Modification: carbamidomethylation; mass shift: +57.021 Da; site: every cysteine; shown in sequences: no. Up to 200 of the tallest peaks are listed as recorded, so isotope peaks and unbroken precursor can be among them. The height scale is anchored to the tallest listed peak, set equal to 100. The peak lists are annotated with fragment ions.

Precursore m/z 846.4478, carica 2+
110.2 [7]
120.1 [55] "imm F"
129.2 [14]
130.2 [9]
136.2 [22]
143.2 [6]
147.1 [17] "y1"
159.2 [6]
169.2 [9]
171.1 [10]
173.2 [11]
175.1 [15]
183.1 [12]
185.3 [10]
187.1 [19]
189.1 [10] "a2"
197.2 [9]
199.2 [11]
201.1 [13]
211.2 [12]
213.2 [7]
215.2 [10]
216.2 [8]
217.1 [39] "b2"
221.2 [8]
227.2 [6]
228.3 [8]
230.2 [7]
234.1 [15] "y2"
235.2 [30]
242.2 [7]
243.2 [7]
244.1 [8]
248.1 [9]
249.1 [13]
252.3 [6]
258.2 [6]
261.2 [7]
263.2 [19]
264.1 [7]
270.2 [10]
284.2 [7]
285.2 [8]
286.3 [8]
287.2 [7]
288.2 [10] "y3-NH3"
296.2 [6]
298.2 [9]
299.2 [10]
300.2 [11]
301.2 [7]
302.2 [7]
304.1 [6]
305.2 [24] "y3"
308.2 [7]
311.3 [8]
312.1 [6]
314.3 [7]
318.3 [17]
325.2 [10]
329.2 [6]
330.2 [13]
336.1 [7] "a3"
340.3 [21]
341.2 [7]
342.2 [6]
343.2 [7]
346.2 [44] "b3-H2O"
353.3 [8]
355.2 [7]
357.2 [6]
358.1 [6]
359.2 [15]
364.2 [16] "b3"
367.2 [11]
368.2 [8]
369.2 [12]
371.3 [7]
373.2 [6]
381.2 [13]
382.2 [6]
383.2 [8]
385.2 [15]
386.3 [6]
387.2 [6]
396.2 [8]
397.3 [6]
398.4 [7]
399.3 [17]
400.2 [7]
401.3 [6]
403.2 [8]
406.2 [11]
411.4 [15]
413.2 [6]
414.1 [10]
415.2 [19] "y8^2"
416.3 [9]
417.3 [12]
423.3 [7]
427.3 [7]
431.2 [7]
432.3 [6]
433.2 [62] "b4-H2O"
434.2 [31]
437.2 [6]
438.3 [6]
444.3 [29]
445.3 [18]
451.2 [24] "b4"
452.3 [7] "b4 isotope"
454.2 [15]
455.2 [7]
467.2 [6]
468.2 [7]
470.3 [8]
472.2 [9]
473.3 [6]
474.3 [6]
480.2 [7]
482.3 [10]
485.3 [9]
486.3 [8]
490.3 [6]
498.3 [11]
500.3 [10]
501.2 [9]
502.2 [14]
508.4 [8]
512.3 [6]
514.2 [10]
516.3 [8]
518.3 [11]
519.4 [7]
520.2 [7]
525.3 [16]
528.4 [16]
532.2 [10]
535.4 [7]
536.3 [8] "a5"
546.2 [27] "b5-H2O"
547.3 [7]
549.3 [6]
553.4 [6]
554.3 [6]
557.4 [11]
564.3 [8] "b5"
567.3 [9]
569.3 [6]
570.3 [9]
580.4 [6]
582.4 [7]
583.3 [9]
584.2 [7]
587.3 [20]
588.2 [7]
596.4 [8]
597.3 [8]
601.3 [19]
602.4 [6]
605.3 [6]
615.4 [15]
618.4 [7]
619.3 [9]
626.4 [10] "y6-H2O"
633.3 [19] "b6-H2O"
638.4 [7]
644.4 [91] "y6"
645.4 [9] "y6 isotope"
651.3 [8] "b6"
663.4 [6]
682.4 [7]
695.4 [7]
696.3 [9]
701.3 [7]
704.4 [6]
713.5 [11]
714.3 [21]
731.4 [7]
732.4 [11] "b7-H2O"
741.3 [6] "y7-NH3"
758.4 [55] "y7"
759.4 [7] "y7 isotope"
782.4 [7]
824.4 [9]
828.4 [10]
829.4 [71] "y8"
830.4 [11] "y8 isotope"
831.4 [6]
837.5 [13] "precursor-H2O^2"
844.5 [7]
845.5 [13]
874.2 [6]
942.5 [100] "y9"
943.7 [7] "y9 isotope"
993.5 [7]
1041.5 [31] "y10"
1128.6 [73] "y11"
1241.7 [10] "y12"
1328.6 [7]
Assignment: DTFSLSVLANPIEASK [firm]
Elemental formula: C75H122N18O26
Mass error: +1.9 ppm
Matched intensity: 37%
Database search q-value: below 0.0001
Precursor neutral mass: 1690.881 Da
Residues the ladder does not order: D1-T2, P11-E13

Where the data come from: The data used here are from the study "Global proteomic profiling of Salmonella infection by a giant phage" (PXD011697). Sample species: Salmonella phage SPN3US. Conditions of this sample: material: cells; medium: M9CA medium with glucose. The peptides result from digestion with trypsin. Spectra were acquired on Orbitrap Fusion Lumos. MS2 resolution: low (0.5 m/z tolerance).